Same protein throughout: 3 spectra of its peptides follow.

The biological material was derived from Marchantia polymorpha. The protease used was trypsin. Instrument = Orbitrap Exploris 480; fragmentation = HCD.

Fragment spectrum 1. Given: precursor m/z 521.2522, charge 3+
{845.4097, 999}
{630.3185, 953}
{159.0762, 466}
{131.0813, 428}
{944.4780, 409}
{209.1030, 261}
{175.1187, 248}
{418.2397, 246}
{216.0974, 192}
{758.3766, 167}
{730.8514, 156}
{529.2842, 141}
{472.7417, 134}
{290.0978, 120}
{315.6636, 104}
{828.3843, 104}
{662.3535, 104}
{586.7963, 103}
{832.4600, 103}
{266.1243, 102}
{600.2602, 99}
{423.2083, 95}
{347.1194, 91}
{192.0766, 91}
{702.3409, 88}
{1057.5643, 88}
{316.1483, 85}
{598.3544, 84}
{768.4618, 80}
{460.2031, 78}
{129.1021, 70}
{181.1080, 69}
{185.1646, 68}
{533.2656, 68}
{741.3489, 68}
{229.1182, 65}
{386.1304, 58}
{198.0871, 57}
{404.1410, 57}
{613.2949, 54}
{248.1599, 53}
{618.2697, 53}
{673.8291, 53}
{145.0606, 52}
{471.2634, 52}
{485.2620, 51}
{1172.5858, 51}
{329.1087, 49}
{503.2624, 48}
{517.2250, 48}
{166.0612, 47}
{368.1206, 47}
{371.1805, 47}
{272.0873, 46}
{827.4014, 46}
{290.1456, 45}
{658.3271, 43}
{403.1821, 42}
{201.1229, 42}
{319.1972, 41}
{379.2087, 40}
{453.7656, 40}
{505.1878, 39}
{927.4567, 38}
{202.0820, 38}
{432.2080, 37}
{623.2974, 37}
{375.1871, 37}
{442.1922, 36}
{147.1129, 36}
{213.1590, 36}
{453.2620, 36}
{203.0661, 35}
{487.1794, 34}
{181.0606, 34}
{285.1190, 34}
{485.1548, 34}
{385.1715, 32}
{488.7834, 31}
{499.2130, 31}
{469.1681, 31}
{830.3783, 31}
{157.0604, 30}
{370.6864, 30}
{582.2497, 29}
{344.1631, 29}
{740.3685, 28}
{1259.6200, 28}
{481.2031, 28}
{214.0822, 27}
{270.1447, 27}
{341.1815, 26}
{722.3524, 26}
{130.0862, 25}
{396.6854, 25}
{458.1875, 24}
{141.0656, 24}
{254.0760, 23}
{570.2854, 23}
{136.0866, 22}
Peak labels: 131.0813 = a2, 141.0656 = b2-H2O, 145.0606 = internal GS, 159.0762 = b2, 175.1187 = y1, 185.1646 = internal LV-CO, 198.0871 = b3-H2O, 201.1229 = internal DL-CO, 202.0820 = internal GGS, 203.0661 = internal SD, 213.1590 = internal LV, 216.0974 = b3, 229.1182 = internal DL, 272.0873 = internal SSD-H2O, 285.1190 = b4-H2O, 290.0978 = internal SSD, 290.1456 = y2, 315.6636 = y5^2, 316.1483 = internal SDL, 341.1815 = internal PDK, 347.1194 = internal GSSD, 370.6864 = y6-H2O^2, 371.1805 = y6-NH3^2, 403.1821 = internal SSDL, 418.2397 = y3, 423.2083 = y7^2, 472.7417 = y8^2, 487.1794 = b6-H2O, 505.1878 = b6, 529.2842 = y9^2, 533.2656 = y4, 586.7963 = y10^2, 600.2602 = b7-H2O, 613.2949 = y5-NH3, 618.2697 = b7, 630.3185 = y5, 673.8291 = y12^2, 702.3409 = y13^2, 730.8514 = y14^2, 740.3685 = y6-H2O, 741.3489 = y6-NH3, 758.3766 = y6, 827.4014 = y7-H2O, 828.3843 = y7-NH3, 845.4097 = y7, 927.4567 = y8-NH3, 944.4780 = y8, 1057.5643 = y9, 1172.5858 = y10, 1259.6200 = y11
Best match: TGGSSDLVSQPDKDR
Assignment confidence: 99%

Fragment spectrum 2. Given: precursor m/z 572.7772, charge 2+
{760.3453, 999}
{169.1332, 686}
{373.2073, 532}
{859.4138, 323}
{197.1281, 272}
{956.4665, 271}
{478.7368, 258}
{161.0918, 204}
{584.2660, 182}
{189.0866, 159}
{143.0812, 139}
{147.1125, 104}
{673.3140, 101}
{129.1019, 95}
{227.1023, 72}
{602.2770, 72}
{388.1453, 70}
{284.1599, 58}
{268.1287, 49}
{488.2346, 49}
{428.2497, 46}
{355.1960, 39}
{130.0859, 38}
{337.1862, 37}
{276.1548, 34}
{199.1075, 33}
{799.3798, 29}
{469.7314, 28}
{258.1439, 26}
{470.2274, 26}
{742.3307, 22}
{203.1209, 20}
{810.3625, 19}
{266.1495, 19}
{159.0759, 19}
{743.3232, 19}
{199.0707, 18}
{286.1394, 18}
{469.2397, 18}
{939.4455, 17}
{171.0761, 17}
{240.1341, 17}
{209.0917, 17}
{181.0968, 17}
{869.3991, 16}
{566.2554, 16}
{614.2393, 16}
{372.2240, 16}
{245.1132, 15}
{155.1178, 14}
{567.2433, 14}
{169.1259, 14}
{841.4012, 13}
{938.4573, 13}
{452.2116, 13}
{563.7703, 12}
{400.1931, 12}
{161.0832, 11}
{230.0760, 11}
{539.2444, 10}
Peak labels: 129.1019 = y1-H2O, 130.0859 = y1-NH3, 147.1125 = y1, 159.0759 = internal SA, 161.0918 = a2, 169.1332 = internal PV-CO, 171.0761 = b2-H2O, 181.0968 = internal TP-H2O, 189.0866 = b2, 197.1281 = internal PV, 199.1075 = internal TP, 209.0917 = internal PE-H2O, 227.1023 = internal PE, 230.0760 = internal ND, 258.1439 = a3, 266.1495 = internal PVS-H2O, 268.1287 = b3-H2O, 276.1548 = y2, 284.1599 = internal PVS, 286.1394 = b3, 355.1960 = y3-H2O, 373.2073 = y3, 388.1453 = internal SAND, 469.2397 = internal PVSAN, 469.7314 = y9-H2O^2, 470.2274 = y4-H2O, 478.7368 = y9^2, 488.2346 = y4, 563.7703 = precursor-H2O^2, 584.2660 = y5-H2O, 602.2770 = y5, 673.3140 = y6, 742.3307 = y7-H2O, 743.3232 = y7-NH3, 760.3453 = y7, 841.4012 = y8-H2O, 859.4138 = y8, 869.3991 = b9, 938.4573 = y9-H2O, 939.4455 = y9-NH3, 956.4665 = y9
Best match: STPVSANDPEK
Assignment confidence: 99%

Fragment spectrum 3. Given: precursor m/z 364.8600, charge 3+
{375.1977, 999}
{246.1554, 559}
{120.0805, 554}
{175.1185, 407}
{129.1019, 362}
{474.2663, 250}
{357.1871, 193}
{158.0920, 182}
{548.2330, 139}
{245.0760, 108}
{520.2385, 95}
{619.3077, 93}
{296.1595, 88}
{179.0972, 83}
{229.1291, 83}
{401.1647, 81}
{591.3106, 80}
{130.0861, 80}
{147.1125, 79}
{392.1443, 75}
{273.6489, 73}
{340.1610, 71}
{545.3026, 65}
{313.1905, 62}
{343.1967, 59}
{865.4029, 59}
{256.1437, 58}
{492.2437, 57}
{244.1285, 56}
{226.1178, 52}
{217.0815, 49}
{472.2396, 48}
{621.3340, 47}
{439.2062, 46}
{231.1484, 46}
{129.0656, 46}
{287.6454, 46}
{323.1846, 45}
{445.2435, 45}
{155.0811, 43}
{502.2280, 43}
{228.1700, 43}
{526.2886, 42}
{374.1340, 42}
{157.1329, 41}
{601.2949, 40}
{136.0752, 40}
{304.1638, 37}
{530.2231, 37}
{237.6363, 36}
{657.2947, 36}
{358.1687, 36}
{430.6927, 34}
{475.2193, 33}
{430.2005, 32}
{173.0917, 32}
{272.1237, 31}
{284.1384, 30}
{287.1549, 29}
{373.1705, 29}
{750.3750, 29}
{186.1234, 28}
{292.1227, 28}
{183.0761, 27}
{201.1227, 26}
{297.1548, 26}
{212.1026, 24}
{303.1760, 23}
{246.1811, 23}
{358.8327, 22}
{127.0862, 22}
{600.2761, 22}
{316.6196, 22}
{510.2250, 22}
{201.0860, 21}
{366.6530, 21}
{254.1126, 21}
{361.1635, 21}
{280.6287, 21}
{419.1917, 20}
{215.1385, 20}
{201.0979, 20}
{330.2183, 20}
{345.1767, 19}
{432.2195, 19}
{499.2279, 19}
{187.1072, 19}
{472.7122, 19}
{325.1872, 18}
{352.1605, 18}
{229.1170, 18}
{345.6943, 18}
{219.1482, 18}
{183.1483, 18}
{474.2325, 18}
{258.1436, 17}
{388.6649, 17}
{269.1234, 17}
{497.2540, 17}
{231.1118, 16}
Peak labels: 120.0805 = immonium F, 158.0920 = y1-NH3, 173.0917 = internal EA-CO, 175.1185 = y1, 179.0972 = y3-H2O^2, 183.0761 = internal EA-H2O, 201.0860 = internal EA, 201.1227 = internal VE-CO, 217.0815 = internal DE-CO, 228.1700 = b2, 229.1170 = internal VE, 229.1291 = y2-NH3, 237.6363 = y4^2, 244.1285 = internal KD, 245.0760 = internal DE, 246.1554 = y2, 325.1872 = b3-H2O, 343.1967 = b3, 357.1871 = y3-H2O, 358.1687 = y3-NH3, 373.1705 = internal KDE, 374.1340 = internal DEF-H2O, 375.1977 = y3, 392.1443 = internal DEF, 472.2396 = b4, 474.2663 = y4, 497.2540 = y8^2, 520.2385 = internal KDEF, 591.3106 = a5, 601.2949 = b5-H2O, 619.3077 = b5, 621.3340 = y5, 750.3750 = y6, 865.4029 = y7
Best match: VKDEFVEAR
Assignment confidence: 99%

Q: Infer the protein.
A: Small acidic protein-like domain-containing protein (AXG93_2841s1210, A0A176WR45).

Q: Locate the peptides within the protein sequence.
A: VKDEFVEAR (596-604), TGGSSDLVSQPDKDR (660-674), STPVSANDPEK (754-764).

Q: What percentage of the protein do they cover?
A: 4% of the sequence (35 out of 961 residues).